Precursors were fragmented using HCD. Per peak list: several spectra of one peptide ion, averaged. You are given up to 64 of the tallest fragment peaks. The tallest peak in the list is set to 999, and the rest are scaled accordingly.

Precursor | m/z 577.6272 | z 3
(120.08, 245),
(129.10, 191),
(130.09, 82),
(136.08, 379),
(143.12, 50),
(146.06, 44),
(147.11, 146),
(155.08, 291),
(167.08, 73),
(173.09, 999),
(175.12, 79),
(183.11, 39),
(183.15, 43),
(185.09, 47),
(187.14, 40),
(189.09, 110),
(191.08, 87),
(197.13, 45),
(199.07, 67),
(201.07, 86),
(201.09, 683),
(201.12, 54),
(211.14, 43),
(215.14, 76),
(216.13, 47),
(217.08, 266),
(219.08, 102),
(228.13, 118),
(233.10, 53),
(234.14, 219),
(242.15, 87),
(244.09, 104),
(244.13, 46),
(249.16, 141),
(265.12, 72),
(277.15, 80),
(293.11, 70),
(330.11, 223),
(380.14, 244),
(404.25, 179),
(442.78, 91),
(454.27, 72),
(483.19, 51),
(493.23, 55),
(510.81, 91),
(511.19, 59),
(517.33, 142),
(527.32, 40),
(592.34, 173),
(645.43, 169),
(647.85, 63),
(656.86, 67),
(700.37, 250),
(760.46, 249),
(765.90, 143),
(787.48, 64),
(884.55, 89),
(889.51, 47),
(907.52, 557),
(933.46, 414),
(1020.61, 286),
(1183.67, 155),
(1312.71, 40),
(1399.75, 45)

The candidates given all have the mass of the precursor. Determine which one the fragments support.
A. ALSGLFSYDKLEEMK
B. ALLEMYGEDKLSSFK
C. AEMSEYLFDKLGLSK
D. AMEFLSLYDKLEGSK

C

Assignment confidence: 0.99
What each peak is:
  120.08 Imm-F
  129.10 y1-H2O
  130.09 y1-NH3
  136.08 Imm-Y
  147.11 y1
  173.09 a2
  183.11 int. LS-H2O
  189.09 int. SE-CO
  191.08 int. MS-CO
  199.07 int. SE-H2O
  201.07 int. MS-H2O
  201.09 b2
  201.12 int. LS
  216.13 y2-H2O
  217.08 int. SE
  219.08 int. MS
  234.14 y2
  244.13 int. DK
  249.16 int. YL-CO
  265.12 int. EY-CO
  277.15 int. YL
  293.11 int. EY
  380.14 int. SEY
  404.25 y4
  454.27 y8^2+
  493.23 int. SEYL
  510.81 y9^2+
  511.19 int. MSEY
  517.33 y5
  592.34 y10^2+
  645.43 y6
  647.85 y11-H2O^2+
  656.86 y11^2+
  700.37 y12^2+
  760.46 y7
  765.90 y13^2+
  889.51 y8-H2O
  907.52 y8
  1020.61 y9
  1183.67 y10
  1312.71 y11
  1399.75 y12